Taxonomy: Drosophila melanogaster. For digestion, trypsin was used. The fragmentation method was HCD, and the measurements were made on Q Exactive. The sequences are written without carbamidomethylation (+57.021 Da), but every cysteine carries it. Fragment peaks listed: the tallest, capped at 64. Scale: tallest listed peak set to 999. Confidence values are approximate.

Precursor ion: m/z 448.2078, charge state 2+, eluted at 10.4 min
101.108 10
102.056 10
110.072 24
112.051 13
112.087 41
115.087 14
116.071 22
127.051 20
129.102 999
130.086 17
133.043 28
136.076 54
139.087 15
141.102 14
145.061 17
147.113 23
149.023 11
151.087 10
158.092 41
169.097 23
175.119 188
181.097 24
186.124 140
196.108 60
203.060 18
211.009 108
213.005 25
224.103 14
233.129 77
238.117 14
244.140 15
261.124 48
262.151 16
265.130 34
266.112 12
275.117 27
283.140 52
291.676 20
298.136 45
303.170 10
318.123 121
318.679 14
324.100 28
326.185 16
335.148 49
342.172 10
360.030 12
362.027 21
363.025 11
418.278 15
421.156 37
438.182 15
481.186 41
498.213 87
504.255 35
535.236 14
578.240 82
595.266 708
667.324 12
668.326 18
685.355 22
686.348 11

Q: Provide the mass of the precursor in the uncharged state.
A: The expression (m/z − 1.00728) × 2 evaluates to 894.401 Da.

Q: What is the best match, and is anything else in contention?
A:
* DGKPYCR [very likely, 95%]

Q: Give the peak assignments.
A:
y1 175.12
y2 335.15
y3 498.21
y4 595.27
y4 2+ 298.14
y1-NH3 158.09
y2-NH3 318.12
y3-NH3 481.19
y4-NH3 578.24
b3-H2O 283.14
a2 145.06
internal PYC 421.16
immonium K 101.11
immonium R-NH3 112.09
immonium C(cam) 133.04
immonium Y 136.08

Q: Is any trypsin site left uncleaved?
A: Missed sites: 0.

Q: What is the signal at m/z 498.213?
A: m/z 498.213 corresponds to y3, i.e. the last 3 residues (YCR), charge 1+.

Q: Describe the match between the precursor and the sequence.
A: The m/z calculates to 448.2082, so the error is -0.8 ppm.